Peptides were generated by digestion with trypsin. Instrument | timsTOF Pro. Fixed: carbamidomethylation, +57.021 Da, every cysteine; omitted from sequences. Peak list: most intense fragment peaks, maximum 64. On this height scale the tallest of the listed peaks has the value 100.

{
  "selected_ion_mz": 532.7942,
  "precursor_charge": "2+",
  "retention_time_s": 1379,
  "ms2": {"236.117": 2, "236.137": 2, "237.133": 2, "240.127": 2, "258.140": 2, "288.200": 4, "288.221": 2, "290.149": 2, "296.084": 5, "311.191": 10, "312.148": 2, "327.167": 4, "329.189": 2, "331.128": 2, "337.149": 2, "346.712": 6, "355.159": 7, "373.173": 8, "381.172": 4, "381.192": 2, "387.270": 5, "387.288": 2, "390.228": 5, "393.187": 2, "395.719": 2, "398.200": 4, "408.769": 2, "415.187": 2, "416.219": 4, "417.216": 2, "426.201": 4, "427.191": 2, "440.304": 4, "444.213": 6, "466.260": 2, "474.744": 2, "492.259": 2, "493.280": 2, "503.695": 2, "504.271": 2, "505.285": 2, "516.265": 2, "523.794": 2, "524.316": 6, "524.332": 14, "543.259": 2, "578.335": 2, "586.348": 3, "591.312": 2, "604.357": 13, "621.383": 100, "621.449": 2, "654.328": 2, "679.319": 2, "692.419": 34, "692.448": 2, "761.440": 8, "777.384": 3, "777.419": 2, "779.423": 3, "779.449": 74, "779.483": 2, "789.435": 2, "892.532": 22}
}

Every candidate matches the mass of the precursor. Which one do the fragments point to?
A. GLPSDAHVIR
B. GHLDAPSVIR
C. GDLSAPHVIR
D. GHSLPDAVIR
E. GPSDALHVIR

Result: C, GDLSAPHVIR.

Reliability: 99%
Labelled peaks:
- internal HV, 237.133
- a3, 258.140
- y2, 288.200
- y5^2, 311.191
- y6^2, 346.712
- b4-18, 355.159
- b4, 373.173
- y3, 387.270
- y7^2, 390.228
- internal SAPH, 393.187
- b5-18, 426.201
- b5, 444.213
- prec-18^2, 523.794
- y4, 524.332
- y5-17, 604.357
- y5, 621.383
- y6, 692.419
- y7-18, 761.440
- b8, 777.384
- y7, 779.449
- y8, 892.532